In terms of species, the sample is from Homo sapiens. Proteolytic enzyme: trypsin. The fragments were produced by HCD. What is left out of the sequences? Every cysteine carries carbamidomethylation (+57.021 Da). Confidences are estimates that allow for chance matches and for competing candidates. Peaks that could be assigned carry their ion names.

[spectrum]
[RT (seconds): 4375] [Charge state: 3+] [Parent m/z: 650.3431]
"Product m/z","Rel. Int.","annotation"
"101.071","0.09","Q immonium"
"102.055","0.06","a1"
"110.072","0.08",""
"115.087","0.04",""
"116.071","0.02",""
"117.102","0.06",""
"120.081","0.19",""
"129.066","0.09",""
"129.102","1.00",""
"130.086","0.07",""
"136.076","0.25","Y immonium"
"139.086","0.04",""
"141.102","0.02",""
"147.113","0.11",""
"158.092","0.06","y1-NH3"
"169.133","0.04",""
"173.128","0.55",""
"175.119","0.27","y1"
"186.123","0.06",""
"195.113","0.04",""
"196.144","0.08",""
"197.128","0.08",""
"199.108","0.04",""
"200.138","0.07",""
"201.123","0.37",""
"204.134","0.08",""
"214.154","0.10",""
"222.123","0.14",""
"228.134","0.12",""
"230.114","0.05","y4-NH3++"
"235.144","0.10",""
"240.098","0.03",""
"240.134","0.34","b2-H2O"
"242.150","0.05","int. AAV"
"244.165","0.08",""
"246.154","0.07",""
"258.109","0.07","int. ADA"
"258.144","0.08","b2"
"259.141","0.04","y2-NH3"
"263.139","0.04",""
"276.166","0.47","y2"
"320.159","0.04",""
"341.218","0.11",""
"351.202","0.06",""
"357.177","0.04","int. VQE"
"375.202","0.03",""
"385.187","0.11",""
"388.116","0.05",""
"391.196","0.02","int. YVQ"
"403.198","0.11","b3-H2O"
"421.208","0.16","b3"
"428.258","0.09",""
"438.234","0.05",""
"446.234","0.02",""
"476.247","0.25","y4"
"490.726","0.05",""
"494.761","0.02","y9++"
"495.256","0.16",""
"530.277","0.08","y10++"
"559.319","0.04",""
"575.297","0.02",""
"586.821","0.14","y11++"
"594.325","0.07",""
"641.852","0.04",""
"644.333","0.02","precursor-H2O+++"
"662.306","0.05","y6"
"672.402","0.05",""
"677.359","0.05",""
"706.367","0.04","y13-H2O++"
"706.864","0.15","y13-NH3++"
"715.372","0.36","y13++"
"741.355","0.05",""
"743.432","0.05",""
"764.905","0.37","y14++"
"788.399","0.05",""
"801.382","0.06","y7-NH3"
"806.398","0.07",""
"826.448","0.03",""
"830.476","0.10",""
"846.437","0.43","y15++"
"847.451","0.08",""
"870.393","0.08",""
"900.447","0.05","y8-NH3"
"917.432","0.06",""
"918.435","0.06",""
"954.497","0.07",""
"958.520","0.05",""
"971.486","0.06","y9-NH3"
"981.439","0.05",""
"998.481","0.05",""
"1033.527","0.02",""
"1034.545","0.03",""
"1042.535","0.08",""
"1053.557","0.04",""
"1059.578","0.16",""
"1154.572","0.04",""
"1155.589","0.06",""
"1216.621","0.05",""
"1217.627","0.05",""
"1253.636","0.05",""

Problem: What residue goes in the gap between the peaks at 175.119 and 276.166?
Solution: The step is 101.047; threonine (T) has residue mass 101.048 and matches it.

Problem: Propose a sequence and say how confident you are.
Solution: EKYVQELAAVRADAETR
Reliability: 99%

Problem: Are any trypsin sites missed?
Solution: No cut occurred after K2 and R11, so the count is 2.

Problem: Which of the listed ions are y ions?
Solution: y1, y2, y4, y6, y9, y10, y11, y13, y14 and y15.

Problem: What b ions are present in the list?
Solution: b2 and b3.